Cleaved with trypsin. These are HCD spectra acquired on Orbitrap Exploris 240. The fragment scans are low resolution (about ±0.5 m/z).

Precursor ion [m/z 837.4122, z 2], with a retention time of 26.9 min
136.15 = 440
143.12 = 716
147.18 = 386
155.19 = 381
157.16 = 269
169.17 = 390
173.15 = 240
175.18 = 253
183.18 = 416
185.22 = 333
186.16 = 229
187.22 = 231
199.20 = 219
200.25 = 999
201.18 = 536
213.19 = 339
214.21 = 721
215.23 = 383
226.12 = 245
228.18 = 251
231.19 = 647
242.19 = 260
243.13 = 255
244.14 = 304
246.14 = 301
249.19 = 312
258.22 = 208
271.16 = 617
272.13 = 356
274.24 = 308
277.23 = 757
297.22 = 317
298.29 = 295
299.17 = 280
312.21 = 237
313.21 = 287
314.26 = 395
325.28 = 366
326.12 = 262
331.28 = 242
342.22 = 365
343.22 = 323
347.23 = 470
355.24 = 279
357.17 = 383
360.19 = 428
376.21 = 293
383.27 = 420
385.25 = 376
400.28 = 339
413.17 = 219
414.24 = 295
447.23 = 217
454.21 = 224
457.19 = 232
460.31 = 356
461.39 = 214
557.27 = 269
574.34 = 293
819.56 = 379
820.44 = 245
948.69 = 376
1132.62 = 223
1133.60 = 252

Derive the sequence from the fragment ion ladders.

Taking the precursor at m/z 837.4122 with its charge of 2+, we get a neutral mass of 1672.810 Da.

Stepping through the y ions from the C-terminus, beginning from water plus a proton (19.018):
y1 147.18: +128.16 = K/Q
y3 347.23: +200.05 = a gap that could be A + E, or C + P, or L/I + S, or T + V
y4 460.31: +113.08 = L/I
y5 574.34: +114.03 = N
y7 819.56: +245.22 = a gap that could be M + N
y8 948.69: +129.13 = E
y10 1132.62: +183.93 = a gap that could be A + L/I, or P + S
From the final y ion to the whole peptide (MH+): 541.20 = a gap of unknown composition

Reading the b ions from the N-terminus, with a proton (1.007) as the start:
b2 143.12: +142.11 = tentatively A + A
b3 214.21: +71.09 = A
b4 342.22: +128.01 = K/Q
b5 413.17: +70.95 = A

Between the cleavages of b 413.17 and y 1132.62, by the precursor mass: 129.03 = E

Reading, N- to C-terminus: <142.11>A(K/Q)AE<183.93>E<245.22>NL<200.05>(K/Q) (unresolved stretches are given as masses). Read L as L or I.

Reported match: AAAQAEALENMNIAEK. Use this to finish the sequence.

Gap 142.11 -> AA (142.074)
Gap 183.93 -> AL (184.121)
Gap 245.22 -> NM (245.083)
Gap 200.05 -> AE (200.080)
Total: 1672.809 Da calculated, 1672.810 Da from the precursor.

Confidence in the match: 0.99
Fragment matches:
143.12  b2
147.18  y1
214.21  b3
258.22  y2-H2O
314.26  a4
342.22  b4
347.23  y3
385.25  a5
413.17  b5
460.31  y4
557.27  y5-NH3
574.34  y5
819.56  y7
820.44  y7 iso1
948.69  y8
1132.62  y10